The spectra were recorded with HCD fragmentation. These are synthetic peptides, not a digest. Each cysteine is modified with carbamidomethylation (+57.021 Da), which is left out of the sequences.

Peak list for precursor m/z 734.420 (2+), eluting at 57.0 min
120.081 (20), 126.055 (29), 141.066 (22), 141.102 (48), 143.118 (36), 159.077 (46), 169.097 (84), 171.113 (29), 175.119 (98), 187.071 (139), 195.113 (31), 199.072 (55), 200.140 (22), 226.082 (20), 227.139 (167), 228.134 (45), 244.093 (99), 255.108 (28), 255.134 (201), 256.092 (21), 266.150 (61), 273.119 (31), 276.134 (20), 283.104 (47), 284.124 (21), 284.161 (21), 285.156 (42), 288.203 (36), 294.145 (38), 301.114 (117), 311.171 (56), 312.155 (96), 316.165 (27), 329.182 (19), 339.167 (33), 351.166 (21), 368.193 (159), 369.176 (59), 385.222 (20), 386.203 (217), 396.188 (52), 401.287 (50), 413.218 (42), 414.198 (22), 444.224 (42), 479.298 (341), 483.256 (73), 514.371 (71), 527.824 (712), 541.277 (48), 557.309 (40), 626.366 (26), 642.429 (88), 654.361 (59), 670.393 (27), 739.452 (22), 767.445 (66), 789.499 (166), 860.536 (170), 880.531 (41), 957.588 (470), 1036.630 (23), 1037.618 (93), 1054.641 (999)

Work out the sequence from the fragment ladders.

Charge 2+ and m/z 734.420 put the neutral mass of the precursor at 1466.825 Da.

Beginning at water plus a proton (19.018), read the y ions from the C-terminus:
y1 175.119: +156.101 = R
y2 288.203: +113.084 = L/I
y3 401.287: +113.084 = L/I
y4 514.371: +113.084 = L/I
y5 642.429: +128.058 = Q
y6 789.499: +147.070 = F
y7 860.536: +71.037 = A
y8 957.588: +97.052 = P
y9 1054.641: +97.053 = P
Subtract the last y ion from the whole peptide (MH+): 413.19 = an unresolved gap

The b series goes from the N-terminus, and its starting value is a proton (1.007):
b(n) 187.071: +186.064 = perhaps W, or A + D, or E + G (order unknown)
b(n) 244.093: +57.022 = G
b(n) 301.114: +57.021 = G
b(n) 414.198: +113.084 = L/I

Combined: [gap 186.064]GGLPPAFQLLLR. These steps give only the mass of each gap. L = Leu or Ile.

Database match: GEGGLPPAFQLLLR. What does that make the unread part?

The gap of 186.064 is GE, calculated 186.064.
The whole peptide comes to 1466.825 Da, against 1466.825 measured.

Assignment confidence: 99%
Peak assignments:
| m/z | ion |
|---|---|
| 1054.641 | y9 |
| 527.824 | y9 2+ |
| 957.588 | y8 |
| 479.298 | y8 2+ |
| 386.203 | a5 |
| 860.536 | y7 |
| 789.499 | y6 |
| 187.071 | b2 |
| 301.114 | b4 |
| 244.093 | b3 |
| 175.119 | y1 |
| 1037.618 | y9-NH3 |
| 642.429 | y5 |
| 169.097 | int PA |
| 514.371 | y4 |
| 266.150 | int PPA |
| 654.361 | int PPAFQL |
| 396.188 | b5-H2O |
| 401.287 | y3 |
| 141.102 | int PA-CO |
| 541.277 | int PPAFQ |
| 283.104 | b4-H2O |
| 159.077 | a2 |
| 228.134 | int GGL |
| 444.224 | int PAFQ |
| 413.218 | int PPAF |
| 557.309 | int PAFQL |
| 288.203 | y2 |
| 143.118 | int GL-CO |
| 273.119 | a4 |
| 195.113 | int PP |
| 171.113 | int GL |
| 670.393 | int PAFQLL |
| 316.165 | int PAF |
| 414.198 | b5 |
| 226.082 | b3-H2O |
| 276.134 | int FQ |
| 120.081 | imm(F) |